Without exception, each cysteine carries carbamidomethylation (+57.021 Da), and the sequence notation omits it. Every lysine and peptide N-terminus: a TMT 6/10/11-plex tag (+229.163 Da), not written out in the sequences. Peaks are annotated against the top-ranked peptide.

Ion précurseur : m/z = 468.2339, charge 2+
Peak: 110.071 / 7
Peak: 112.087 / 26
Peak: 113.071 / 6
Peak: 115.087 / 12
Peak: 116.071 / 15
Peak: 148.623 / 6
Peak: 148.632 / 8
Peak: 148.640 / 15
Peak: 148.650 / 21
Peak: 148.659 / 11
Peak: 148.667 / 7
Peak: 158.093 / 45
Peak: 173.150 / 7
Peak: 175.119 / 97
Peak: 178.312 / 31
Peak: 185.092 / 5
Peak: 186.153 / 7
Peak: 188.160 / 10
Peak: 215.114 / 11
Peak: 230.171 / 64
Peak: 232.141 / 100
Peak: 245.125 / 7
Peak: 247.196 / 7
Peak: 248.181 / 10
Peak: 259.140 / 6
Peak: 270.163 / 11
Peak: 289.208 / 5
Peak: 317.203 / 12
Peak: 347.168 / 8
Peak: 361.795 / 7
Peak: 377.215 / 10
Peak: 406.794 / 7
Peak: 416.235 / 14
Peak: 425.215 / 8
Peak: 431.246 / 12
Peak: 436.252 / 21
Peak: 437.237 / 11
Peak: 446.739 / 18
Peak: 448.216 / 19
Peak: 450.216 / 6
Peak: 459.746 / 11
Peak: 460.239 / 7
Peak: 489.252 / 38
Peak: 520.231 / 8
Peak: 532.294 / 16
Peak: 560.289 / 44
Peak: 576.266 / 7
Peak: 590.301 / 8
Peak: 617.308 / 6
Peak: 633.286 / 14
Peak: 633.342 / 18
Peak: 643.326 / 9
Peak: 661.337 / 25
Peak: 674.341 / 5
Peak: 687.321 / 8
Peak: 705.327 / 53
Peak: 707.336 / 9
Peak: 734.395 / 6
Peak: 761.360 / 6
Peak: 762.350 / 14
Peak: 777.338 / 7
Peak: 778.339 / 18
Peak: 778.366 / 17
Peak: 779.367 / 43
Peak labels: y1 +R at 175.119, y2 +G at 232.141, y5 +CAG at 520.231, b2 +DA at 416.235, b3 +C at 576.266, y1-NH3 at 158.093, y2-NH3 at 215.114, a1 at 317.203, immonium R-NH3 at 112.087, tag ion at 230.171
Assignment: DACAGGR (prob. 0.35); EGCGGAR (prob. 0.25); none of these (prob. 0.40)
The evidence is split between these peptides.
Precursor neutral mass: 934.453 Da

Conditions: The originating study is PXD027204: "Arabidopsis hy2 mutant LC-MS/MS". The sample was sourced from Arabidopsis thaliana. The sample: strain: Col-4; material: seedlings; genotype: wild type; medium: half-strength Murashige and Skoog, 1% sucrose, agar; fraction: 5. Digestion was done with trypsin. Peptides were fragmented with HCD and the spectra were recorded on Orbitrap Fusion Lumos.